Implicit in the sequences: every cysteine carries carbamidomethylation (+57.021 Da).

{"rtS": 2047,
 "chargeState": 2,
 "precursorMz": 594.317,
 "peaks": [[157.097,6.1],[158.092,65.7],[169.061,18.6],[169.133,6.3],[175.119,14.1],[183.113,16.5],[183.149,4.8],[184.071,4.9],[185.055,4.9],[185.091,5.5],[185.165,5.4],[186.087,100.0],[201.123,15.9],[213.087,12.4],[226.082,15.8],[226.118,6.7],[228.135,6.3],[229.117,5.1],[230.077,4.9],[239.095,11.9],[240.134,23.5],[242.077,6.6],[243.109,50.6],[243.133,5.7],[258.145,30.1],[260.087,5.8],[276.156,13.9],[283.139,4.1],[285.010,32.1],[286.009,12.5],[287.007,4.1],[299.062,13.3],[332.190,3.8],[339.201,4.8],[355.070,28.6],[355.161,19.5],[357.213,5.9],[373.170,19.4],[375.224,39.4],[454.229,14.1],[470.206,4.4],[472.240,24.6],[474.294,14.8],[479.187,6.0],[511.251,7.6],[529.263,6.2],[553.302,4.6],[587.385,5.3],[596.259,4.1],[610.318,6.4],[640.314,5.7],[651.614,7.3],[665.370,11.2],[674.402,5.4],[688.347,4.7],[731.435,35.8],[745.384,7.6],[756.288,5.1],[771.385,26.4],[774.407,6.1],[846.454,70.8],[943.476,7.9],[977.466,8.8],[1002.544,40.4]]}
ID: NAGVDGSLVVEK (99%)
PTMs: none; Calculated mass: 1186.6194 Da; Explained intensity: 60%; Bond coverage: 9 of 11; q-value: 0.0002; Order taken from the database: N1-A2, E11-K12
Annotation: 157.097 internal-GV, 158.092 a2, 169.061 b2-17, 183.113 internal-SL-18, 186.087 b2, 201.123 internal-SL, 226.082 b3-17, 228.135 internal-AGV, 229.117 internal-VE, 242.077 internal-DGS-18, 243.109 b3, 258.145 y2-18, 260.087 internal-DGS, 276.156 y2, 357.213 y3-18, 373.170 internal-DGSL, 375.224 y3, 474.294 y4, 587.385 y5, 674.402 y6, 731.435 y7, 846.454 y8, 1002.544 y10

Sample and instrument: Experimental condition: organism: Carassius carassius. Enzymatic digestion was performed using trypsin. Data acquired on Q Exactive.